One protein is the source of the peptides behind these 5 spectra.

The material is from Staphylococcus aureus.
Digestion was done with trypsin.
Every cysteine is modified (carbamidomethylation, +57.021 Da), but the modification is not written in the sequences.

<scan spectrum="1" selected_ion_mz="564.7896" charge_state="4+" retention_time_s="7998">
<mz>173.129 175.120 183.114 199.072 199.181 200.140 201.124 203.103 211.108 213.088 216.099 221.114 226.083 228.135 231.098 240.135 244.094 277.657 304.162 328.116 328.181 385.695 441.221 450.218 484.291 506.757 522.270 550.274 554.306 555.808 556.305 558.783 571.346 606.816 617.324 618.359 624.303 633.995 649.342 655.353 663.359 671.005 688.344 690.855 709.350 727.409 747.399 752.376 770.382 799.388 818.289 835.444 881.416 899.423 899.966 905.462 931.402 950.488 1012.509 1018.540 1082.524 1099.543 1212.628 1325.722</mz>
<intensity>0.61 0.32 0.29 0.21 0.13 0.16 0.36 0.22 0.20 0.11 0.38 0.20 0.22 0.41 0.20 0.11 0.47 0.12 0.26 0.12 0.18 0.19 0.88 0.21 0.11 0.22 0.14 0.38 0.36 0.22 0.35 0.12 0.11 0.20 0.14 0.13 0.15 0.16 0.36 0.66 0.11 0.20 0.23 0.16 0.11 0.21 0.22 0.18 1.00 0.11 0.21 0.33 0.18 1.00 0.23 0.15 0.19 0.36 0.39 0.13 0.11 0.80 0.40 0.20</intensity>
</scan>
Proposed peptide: INETESEKLLSLEDTLHER (high, 99%)
Assigned peaks: y7 899.423, y6 770.382, y3 441.221, y9 1099.543, y5 655.353, int(LS-CO) 173.129, int(NE) 244.094, b2 228.135, y10 1212.628, y8 1012.509, y9(2+) 550.274, int(NE-CO) 216.099, y4 554.306, y16(2+) 950.488, int(LS) 201.124, y14(2+) 835.444, y1 175.120, int(LS-H2O) 183.114, y2 304.162, y15(2+) 899.966, int(NE-H2O) 226.083, y8(2+) 506.757, int(ET-CO) 203.103, y12(2+) 727.409, y7(2+) 450.218, int(ET) 231.098, y11 1325.722, b2-NH3 211.108, y3(2+) 221.114, y10(2+) 606.816, y6(2+) 385.695, y6-H2O 752.376, y5(2+) 328.181, y7-H2O 881.416, a2 200.140, y16(3+) 633.995, y4(2+) 277.657, int(ET-H2O) 213.088, y11(2+) 663.359, y9-NH3 1082.524

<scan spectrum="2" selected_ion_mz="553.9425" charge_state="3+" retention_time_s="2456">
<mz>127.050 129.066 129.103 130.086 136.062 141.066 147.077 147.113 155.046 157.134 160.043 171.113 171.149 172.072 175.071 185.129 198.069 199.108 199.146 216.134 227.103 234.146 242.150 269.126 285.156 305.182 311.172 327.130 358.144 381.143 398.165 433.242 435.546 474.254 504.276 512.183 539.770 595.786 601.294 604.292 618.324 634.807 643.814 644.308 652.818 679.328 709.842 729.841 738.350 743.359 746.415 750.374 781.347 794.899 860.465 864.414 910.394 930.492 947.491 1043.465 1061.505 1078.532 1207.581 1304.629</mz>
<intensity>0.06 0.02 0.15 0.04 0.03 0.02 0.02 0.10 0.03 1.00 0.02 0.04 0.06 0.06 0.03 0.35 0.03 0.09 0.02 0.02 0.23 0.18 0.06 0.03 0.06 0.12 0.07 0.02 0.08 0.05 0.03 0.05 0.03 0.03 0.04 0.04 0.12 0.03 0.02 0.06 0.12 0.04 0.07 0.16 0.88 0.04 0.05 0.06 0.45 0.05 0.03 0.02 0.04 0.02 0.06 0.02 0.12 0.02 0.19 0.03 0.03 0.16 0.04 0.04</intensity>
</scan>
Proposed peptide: ALGNPEMSNKNAQASK (high, 99%)
Assigned peaks: a2 157.134, y12(2+) 652.818, y14(2+) 738.350, b2 185.129, int(PE) 227.103, y9 947.491, y2 234.146, y10 1078.532, y12-NH3(2+) 644.308, y1-H2O 129.103, y10(2+) 539.770, y3 305.182, y6 618.324, y1 147.113, int(PE-CO) 199.108, int(PEM) 358.144, y12-H2O(2+) 643.814, int(GN) 172.072, y11(2+) 604.292, y14-NH3(2+) 729.841, b3 242.150, y8 860.465, int(LGN) 285.156, y4 433.242, y13(2+) 709.842, y5 504.276, y11 1207.581, y12 1304.629, int(LG) 171.113, y1-NH3 130.086, int(GNPE) 398.165, y9(2+) 474.254, int(GNP) 269.126, y7 746.415, y10-NH3 1061.505, y6-NH3 601.294, y15(2+) 794.899, y2-H2O 216.134

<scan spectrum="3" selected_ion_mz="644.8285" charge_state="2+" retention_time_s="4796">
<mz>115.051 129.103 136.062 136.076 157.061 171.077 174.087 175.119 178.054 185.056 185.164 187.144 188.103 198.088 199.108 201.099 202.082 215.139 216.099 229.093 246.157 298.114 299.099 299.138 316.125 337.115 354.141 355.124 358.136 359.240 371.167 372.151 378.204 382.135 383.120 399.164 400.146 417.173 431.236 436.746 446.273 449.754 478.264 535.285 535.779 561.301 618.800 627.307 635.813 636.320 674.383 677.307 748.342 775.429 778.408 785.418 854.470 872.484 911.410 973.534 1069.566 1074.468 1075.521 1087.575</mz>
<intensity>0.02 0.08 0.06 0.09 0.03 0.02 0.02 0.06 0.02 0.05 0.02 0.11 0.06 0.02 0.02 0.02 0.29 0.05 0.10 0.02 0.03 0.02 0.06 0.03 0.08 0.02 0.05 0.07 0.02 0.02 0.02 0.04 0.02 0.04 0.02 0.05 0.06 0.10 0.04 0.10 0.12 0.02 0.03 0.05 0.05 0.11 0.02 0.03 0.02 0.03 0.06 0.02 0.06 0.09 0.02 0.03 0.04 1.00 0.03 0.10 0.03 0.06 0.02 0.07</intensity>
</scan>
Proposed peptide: SNNTPTLDSLAR (high, 99%)
Assigned peaks: y8 872.484, b2 202.082, y4 446.273, y5 561.301, int(TL-CO) 187.144, y9 973.534, int(NT) 216.099, y8(2+) 436.746, b4 417.173, y7 775.429, b3 316.125, y10 1087.575, y1 175.119, b4-NH3 400.146, int(NT-CO) 188.103, b3-NH3 299.099, y6 674.383, b4-H2O 399.164, int(TL) 215.139, y10-H2O(2+) 535.285, y10-NH3(2+) 535.779, b2-NH3 185.056, y8-H2O 854.470, y2 246.157, y9-H2O(2+) 478.264, precursor-NH3(2+) 636.320, y10-H2O 1069.566, b3-H2O 298.114, int(NN) 229.093, int(NN-CO) 201.099, int(TP) 199.108, int(NT-H2O) 198.088, a2 174.087, y3 359.240

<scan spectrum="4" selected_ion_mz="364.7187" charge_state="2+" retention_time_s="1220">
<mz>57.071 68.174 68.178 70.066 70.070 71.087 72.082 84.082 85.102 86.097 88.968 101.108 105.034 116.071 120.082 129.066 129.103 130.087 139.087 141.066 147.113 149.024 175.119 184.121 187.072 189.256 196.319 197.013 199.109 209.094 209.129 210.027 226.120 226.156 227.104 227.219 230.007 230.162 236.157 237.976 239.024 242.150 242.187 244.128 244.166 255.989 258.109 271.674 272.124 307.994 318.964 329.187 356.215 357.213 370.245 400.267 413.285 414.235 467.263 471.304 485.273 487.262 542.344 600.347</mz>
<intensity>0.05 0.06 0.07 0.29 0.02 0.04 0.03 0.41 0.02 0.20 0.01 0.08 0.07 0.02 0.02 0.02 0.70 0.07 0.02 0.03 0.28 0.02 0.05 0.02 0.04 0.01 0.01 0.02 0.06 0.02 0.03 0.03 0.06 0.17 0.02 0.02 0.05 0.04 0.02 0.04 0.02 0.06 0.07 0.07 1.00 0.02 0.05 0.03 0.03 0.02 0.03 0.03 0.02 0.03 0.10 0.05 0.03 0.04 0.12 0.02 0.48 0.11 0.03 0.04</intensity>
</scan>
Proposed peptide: AGLKDPK (high, 99%)
Assigned peaks: y2 244.166, y1-H2O 129.103, b5 485.273, K-NH3 immonium 84.082, P immonium 70.066, y1 147.113, L/I immonium 86.097, y2-H2O 226.156, b5-H2O 467.263, b4 370.245, K immonium 101.108, int(LK) 242.187, y1-NH3 130.087, int(KD) 244.128, b3 242.150, int(GLKD) 414.235, int(LKD) 357.213, b2 129.066

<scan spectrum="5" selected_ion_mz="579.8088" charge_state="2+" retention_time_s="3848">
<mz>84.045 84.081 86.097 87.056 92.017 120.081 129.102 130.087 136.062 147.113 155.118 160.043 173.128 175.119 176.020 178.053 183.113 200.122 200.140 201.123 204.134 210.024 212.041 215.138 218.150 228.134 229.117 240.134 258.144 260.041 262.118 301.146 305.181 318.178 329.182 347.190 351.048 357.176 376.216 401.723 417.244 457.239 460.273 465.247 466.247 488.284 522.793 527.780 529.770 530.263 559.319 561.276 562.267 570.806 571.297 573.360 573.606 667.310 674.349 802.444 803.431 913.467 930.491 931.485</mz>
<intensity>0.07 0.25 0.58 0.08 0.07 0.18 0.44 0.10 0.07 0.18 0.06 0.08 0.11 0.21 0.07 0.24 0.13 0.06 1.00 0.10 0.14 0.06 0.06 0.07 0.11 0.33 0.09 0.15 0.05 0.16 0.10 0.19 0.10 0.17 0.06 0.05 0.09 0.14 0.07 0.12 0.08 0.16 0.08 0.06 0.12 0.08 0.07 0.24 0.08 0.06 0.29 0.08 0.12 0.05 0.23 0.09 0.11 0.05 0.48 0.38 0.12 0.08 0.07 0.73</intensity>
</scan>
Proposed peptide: NIEKDAALER (high, 99%)
Assigned peaks: a2 200.140, y8 931.485, L/I immonium 86.097, y6 674.349, y7 802.444, b2 228.134, y5 559.319, K-NH3 immonium 84.081, precursor-NH3(2+) 571.297, y1 175.119, y8-H2O(2+) 457.239, int(EK-H2O) 240.134, b3 357.176, y8(2+) 466.247, y7(2+) 401.723, y4 488.284, y8-H2O 913.467, a1 87.056, y3 417.244, y9(2+) 522.793, E-H2O immonium 84.045, a3 329.182, precursor-H2O(2+) 570.806, int(EK) 258.144
Another precursor seems to contribute: LDNNEIIEAK (2+, m/z 579.81): y1 147.113, y2 218.150, b2 229.117, y3 347.190, y4 460.273, y5 573.360, y8 930.491

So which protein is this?
ATP-dependent Clp protease ATP-binding subunit ClpC (clpC, Q99W78).

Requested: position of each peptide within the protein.
ALGNPEMSNKNAQASK (141-156), SNNTPTLDSLAR (157-168), NIEKDAALER (323-332), INETESEKLLSLEDTLHER (491-509), AGLKDPK (529-535).

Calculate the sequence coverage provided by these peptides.
64 of 818 residues, which is 8%.